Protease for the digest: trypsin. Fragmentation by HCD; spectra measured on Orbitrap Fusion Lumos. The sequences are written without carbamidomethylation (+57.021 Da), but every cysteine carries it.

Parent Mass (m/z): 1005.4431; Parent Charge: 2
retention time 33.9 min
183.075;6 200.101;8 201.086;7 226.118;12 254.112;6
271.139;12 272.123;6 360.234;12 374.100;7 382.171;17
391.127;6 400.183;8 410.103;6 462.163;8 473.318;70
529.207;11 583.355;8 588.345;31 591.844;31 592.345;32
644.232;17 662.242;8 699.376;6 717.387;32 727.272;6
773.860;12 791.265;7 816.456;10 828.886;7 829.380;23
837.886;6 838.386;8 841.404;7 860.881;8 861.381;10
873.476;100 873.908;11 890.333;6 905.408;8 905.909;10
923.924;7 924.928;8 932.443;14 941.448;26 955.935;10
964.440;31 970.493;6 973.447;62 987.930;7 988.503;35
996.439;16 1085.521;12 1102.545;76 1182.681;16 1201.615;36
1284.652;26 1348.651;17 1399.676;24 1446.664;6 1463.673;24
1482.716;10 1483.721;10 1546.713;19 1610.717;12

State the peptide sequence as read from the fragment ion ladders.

The neutral mass is 2008.872 Da for the 2+ precursor at m/z 1005.4431.

Reading from the C-terminal end, the y series starts at water plus a proton (19.018):
y? 360.234: +341.216 = a gap (residues unknown)
y? 473.318: +113.084 = L/I
y? 588.345: +115.027 = D
y? 717.387: +129.042 = E
y? 816.456: +99.069 = V
y? 873.476: +57.020 = G
y? 988.503: +115.027 = D
y? 1102.545: +114.042 = N
y? 1201.615: +99.070 = V
y? 1348.651: +147.036 = M(+15.99)
y? 1463.673: +115.022 = D
y? 1610.717: +147.044 = M(+15.99)
Beyond the last y ion, up to the whole peptide (MH+): 399.16 = a gap (residues unknown)

b series, read from the N-terminus, beginning at a proton (1.007):
b2 201.086: +200.079 = possibly A + E
b3 272.123: +71.037 = A
b4 400.183: +128.060 = Q
b6 662.242: +262.059 = possibly D + M(+15.99)

Combined: [200.079]AQM(ox)DM(ox)VNDGVEDL[341.216]. These steps give only the mass of each gap. Mass does not tell L from I, so L stands for either.

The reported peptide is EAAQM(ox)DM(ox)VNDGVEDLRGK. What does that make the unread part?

- EA: calculated 200.080, observed 200.079
- RGK: calculated 341.218, observed 341.216
Calculated mass 2008.883 Da; observed 2008.872 Da.

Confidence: 99%
Ion assignments: 183.08 b2-H2O, 200.10 AQ internal, 201.09 b2, 254.11 b3-H2O, 271.14 AAQ internal, 272.12 b3, 360.23 y3, 382.17 b4-H2O, 391.13 QM(ox)D internal, 400.18 b4, 410.10 M(ox)DM(ox) internal, 462.16 AQM(ox)D internal, 473.32 y4, 529.21 b5-H2O, 588.35 y5, 644.23 b6-H2O, 662.24 b6, 699.38 y6-H2O, 717.39 y6, 791.27 b7-H2O, 816.46 y7, 860.88 y15-H2O^2+, 861.38 y15-NH3^2+, 873.48 y8, 890.33 b8-H2O, 905.41 y16^2+, 905.91 y16^2+ isotope, 970.49 y9-H2O, 973.45 prec-CH4SO^2+, 988.50 y9, 996.44 prec-H2O^2+, 1085.52 y10-NH3, 1102.55 y10, 1201.62 y11, 1284.65 y12-CH4SO, 1348.65 y12, 1399.68 y13-CH4SO, 1463.67 y13, 1546.71 y14-CH4SO, 1610.72 y14